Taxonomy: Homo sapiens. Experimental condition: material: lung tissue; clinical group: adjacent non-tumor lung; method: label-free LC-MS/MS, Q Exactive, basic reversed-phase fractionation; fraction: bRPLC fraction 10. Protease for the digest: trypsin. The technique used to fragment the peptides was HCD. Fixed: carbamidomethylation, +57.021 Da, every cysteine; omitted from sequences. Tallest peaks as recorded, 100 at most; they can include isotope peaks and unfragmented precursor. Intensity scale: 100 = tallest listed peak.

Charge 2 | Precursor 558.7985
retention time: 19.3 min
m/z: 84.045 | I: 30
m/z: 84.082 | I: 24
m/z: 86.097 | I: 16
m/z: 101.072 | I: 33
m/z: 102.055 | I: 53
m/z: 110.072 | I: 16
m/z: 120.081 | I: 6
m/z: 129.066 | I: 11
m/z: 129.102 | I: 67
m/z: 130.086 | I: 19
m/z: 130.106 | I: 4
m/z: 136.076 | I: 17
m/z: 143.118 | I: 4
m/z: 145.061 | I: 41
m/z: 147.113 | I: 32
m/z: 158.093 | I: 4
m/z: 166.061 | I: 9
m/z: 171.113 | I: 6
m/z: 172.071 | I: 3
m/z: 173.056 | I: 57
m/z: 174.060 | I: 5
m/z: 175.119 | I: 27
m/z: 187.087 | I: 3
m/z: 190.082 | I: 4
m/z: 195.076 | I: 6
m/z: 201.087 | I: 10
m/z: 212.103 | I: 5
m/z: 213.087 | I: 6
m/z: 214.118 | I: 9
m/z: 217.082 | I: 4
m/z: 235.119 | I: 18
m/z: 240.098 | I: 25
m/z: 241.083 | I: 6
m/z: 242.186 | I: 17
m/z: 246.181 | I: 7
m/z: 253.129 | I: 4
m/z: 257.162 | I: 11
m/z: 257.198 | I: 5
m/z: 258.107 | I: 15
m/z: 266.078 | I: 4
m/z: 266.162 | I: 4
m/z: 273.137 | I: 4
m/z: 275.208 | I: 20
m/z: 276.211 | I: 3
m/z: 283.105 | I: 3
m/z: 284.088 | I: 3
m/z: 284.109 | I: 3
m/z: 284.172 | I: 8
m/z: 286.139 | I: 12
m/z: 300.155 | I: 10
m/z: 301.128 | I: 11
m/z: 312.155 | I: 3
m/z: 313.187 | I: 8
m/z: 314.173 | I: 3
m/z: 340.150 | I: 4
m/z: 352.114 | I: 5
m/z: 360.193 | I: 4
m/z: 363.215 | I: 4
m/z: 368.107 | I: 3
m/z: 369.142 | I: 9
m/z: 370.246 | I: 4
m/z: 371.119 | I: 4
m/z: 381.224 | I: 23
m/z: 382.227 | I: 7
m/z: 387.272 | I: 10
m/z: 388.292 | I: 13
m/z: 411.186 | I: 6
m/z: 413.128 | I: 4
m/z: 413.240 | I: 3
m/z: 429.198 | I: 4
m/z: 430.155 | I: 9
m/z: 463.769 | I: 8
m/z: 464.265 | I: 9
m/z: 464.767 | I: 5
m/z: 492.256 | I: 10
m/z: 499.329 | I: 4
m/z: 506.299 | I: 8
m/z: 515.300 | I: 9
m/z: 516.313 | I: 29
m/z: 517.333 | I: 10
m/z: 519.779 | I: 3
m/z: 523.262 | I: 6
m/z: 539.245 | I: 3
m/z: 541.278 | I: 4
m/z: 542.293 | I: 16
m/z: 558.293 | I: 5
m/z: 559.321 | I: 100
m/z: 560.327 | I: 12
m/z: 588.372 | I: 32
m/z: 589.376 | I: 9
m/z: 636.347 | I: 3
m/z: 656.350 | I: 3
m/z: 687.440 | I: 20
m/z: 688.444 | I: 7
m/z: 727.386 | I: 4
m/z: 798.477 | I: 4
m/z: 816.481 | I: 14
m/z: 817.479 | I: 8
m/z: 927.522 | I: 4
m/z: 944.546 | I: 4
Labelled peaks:
m/z 147.113: y1
m/z 275.208: y2
m/z 388.292: y3
m/z 517.333: y4
m/z 588.372: y5
m/z 687.440: y6
m/z 816.481: y7
m/z 944.546: y8
m/z 173.056: b1
m/z 430.155: b3
m/z 129.102: y1-H2O
m/z 130.086: y1-NH3
m/z 257.198: y2-H2O
m/z 499.329: y4-H2O
m/z 798.477: y7-H2O
m/z 927.522: y8-NH3
m/z 463.769: y8-H2O++
m/z 464.265: y8-NH3++
m/z 283.105: b2-H2O
m/z 284.088: b2-NH3
m/z 413.128: b3-NH3
m/z 145.061: a1
m/z 300.155: int. EVA
m/z 314.173: int. AEL
m/z 413.240: int. VAEL
m/z 429.198: int. EVAE
m/z 84.045: imm. E-H2O
m/z 84.082: imm. K-NH3
m/z 86.097: imm. L/I
m/z 101.072: imm. Q
m/z 102.055: imm. E
m/z 130.106: y1-H2O M+1
m/z 174.060: b1 M+1
m/z 276.211: y2 M+1
m/z 464.767: y8-NH3++ M+1
m/z 589.376: y5 M+1
m/z 688.444: y6 M+1
m/z 817.479: y7 M+1
Top candidate: [+43.0058]-EQEVAELKK
How sure: 99%
Modified residues: carbamylation on the N-terminus; Precursor error: +0.2 ppm; Explained intensity: 50%; Protein match: Myosin-10 (MYH10, P35580); Position in protein: 1173-1181; Species: Homo sapiens; Neutral mass: 1115.582 Da; Order taken from the database: none